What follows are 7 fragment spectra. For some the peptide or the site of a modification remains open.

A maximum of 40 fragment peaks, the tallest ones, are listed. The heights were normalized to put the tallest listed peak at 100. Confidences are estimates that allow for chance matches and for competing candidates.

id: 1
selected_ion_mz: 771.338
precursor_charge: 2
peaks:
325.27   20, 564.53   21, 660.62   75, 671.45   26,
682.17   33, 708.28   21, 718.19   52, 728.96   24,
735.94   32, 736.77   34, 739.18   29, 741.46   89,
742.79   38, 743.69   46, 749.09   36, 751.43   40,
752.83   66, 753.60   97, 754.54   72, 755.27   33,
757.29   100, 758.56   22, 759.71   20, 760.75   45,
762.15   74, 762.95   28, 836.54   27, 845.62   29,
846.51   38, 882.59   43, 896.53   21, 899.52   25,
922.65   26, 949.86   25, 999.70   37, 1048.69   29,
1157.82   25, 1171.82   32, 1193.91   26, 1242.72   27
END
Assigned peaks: 660.62 = y6, 845.62 = y8, 882.59 = b10, 1193.91 = y12 or b13, 762.15 = prec-H2O++
Top hit: SSSSSSSSANPDVSSR
Reliability: 30%

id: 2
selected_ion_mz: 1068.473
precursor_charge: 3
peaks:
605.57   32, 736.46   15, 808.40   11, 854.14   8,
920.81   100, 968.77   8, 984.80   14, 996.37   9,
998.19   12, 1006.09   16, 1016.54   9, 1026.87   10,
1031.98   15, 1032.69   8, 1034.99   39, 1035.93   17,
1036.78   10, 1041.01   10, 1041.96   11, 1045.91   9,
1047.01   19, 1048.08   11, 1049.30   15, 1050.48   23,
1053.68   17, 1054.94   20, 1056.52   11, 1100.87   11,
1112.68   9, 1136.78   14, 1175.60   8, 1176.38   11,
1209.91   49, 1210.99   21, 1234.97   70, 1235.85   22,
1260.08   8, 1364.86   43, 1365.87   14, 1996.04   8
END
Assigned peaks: 984.80 = y14, 1112.68 = y16, 1209.91 = y17, 605.57 = y17++, 920.81 = y25++, 1234.97 = y31++, 736.46 = b8, 1136.78 = b12, 1364.86 = b14, 998.19 = b22++, 1260.08 = b30++, 1210.99 = y17 M+1, 1365.87 = b14 M+1
Top hit: MYQGAGGAPGDMPMPGAGAGGYPGAGGGGAGAGAGAGPK
Reliability: 60%

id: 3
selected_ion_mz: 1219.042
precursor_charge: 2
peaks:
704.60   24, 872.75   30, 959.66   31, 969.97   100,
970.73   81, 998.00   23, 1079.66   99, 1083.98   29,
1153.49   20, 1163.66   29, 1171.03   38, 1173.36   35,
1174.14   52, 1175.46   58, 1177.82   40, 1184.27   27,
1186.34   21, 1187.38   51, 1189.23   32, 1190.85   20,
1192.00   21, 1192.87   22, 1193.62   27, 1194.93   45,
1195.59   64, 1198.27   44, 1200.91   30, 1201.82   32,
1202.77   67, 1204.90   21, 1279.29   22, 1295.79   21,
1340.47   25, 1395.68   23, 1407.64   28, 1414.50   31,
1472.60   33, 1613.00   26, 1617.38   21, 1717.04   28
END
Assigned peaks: 704.60 = y6, 872.75 = y8, 959.66 = y9, 1193.62 = y11, 1613.00 = y16, 1083.98 = y22++, 1717.04 = b19-NH3
Top hit: VGDGDIGPNTGGM(ox)GAYSPAPMVDSR
Reliability: 60%

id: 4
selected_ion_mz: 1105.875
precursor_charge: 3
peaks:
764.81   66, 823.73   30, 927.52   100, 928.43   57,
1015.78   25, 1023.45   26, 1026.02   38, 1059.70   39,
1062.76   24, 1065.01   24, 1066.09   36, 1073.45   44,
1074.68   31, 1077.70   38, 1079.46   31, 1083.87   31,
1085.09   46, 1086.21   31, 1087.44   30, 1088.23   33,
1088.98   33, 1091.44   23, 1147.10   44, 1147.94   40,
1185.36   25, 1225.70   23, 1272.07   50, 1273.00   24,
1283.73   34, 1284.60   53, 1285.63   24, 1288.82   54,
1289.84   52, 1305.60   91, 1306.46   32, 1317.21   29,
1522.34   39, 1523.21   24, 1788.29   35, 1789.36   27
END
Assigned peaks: 1288.82 = y10, 823.73 = y13++, 1023.45 = y17++, 1059.70 = b9, 1272.07 = b11, 1273.00 = b11 M+1, 1289.84 = y10 M+1
Top hit: VALFRDDIELVAVNDPFISTDYM(ox)AYM(ox)FK
Reliability: 25%
Other candidates: TFRTEEEAIKLANDSEYGLAGAVISTDEER at M+1, 5%
Another sequence also explains some of the peaks.

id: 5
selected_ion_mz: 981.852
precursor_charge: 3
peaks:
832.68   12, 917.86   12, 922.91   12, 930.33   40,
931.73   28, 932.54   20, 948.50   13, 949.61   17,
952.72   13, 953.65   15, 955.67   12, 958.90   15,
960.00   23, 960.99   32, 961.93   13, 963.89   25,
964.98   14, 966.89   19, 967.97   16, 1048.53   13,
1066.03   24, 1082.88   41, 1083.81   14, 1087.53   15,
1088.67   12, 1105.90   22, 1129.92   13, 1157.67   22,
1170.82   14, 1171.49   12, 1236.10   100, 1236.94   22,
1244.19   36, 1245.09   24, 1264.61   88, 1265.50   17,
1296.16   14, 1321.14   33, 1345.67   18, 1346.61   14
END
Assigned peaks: none made
Top hit: no peptide assigned

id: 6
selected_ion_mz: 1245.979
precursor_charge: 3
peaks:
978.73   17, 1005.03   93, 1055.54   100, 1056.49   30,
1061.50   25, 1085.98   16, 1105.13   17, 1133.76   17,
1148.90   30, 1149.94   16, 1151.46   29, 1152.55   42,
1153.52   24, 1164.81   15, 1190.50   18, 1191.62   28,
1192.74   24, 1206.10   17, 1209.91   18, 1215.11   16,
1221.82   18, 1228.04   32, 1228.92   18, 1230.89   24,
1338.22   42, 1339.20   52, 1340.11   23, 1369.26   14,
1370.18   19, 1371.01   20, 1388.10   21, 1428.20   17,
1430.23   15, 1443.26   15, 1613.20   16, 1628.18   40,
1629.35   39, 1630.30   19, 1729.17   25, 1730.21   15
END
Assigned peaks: 978.73 = y9, 1148.90 = y11, 1613.20 = y15, 1005.03 = y19++, 1055.54 = y20++, 1628.18 = b16, 1729.17 = b17, 1164.81 = b23++, 1152.55 = y22-H2O++, 1371.01 = b27-H2O++, 1428.20 = b28-H2O++, 1149.94 = y11 M+1, 1730.21 = b17 M+1
Top hit: NLVNLGDANNM(ox)VGSIVTPANIGM(ox)FLGLNTLGISFAR
Reliability: 30%

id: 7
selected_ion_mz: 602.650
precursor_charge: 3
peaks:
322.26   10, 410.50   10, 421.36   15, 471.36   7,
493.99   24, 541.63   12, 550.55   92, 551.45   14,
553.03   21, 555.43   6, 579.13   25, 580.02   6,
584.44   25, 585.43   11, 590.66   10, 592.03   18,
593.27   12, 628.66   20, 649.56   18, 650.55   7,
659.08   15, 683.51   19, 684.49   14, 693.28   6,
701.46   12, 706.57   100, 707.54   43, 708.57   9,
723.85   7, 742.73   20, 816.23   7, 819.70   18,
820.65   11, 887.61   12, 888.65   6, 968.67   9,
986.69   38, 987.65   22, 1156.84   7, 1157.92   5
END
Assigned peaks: 322.26 = y2, 421.36 = y3, 649.56 = y5, 706.57 = y6, 819.70 = y7, 410.50 = y7++, 553.03 = y10++, 659.08 = y12++, 723.85 = y13++, 701.46 = b6, 887.61 = b8, 986.69 = b9, 493.99 = b9++, 1156.84 = b11, 579.13 = b11++, 628.66 = b12++, 693.28 = b13++, 742.73 = b14++, 816.23 = b15++, 471.36 = b4-H2O, 584.44 = b5-H2O, 683.51 = b6-H2O, 968.67 = b9-H2O, 541.63 = b10-H2O++, 550.55 = y4 or b10++, 585.43 = b5-H2O M+1, 650.55 = y5 M+1, 707.54 = y6 M+1, 820.65 = y7 M+1, 888.65 = b8 M+1, 987.65 = b9 M+1, 1157.92 = b11 M+1
Top hit: ETEELVADVLGVEVFR at M+1
Reliability: 90%
Modifications: none
Calculated monoisotopic mass: 1803.9254 Da
Intensity explained: 88%

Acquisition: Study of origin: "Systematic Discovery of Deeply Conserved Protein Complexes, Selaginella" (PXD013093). The sample was prepared from Selaginella moellendorffii. Co-fractionation mass spectrometry of a native protein extract from the spike moss Selaginella moellendorffii to discover conserved protein complexes. One extract from green tissue was separated by size exclusion chromatography and by a triple-column ion exchange series, and each fraction was analysed by LC-MS/MS. The proteins had been digested by trypsin. Data acquired on Orbitrap Fusion Lumos. MS2 resolution: low (0.5 m/z tolerance).